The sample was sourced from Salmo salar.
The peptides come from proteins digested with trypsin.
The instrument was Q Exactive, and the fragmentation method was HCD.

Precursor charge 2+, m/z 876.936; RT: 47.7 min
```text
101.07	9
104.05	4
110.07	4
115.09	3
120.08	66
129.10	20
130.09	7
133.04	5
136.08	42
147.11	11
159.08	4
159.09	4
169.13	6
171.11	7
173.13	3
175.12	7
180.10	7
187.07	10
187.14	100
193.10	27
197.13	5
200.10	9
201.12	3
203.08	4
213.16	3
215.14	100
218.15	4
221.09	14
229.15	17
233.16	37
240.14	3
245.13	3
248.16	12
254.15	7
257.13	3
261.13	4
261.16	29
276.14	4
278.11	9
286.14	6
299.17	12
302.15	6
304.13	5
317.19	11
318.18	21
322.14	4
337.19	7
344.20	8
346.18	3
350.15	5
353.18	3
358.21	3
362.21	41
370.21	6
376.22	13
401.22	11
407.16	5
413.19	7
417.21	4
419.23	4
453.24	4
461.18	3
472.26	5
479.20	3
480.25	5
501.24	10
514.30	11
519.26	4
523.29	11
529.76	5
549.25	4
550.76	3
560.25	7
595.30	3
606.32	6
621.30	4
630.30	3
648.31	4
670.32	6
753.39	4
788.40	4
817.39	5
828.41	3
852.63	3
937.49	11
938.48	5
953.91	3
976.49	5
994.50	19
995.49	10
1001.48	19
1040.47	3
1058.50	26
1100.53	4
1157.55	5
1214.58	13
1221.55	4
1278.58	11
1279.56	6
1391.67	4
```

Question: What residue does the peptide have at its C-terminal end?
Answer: Lysine (K)

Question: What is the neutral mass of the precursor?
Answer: 1751.857 Da, obtained as 2 × (m/z − 1.00728).

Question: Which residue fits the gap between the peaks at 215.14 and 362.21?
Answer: A residue mass of 147.07, that of phenylalanine (F), matches the observed gap of 147.07.

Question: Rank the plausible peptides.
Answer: TIFLGYGPSFM(ox)FQTK
Confidence: 99%
Competing matches: none in contention

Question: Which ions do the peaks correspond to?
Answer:
- 101.07: imm(Q)
- 104.05: imm(M)
- 120.08: imm(F)
- 129.10: y1-H2O
- 130.09: y1-NH3
- 136.08: imm(Y)
- 147.11: y1
- 171.11: int(LG)
- 187.14: a2
- 193.10: int(GY-CO)
- 197.13: b2-H2O
- 215.14: b2
- 221.09: int(GY)
- 233.16: int(IF-CO)
- 248.16: y2
- 261.16: int(IF)
- 276.14: int(FQ)
- 278.11: int(GYG)
- 318.18: int(FLG)
- 344.20: b3-H2O
- 358.21: y3-H2O
- 362.21: b3
- 376.22: y3
- 479.20: int(PSFM(ox))
- 501.24: y8++
- 514.30: b5-H2O
- 523.29: y4
- 529.76: y9++
- 670.32: y5
- 753.39: y6-CH4SO
- 817.39: y6
- 994.50: y9-CH4SO
- 1001.48: y8
- 1040.47: y9-H2O
- 1058.50: y9
- 1214.58: y11-CH4SO
- 1221.55: y10
- 1278.58: y11
- 1391.67: y12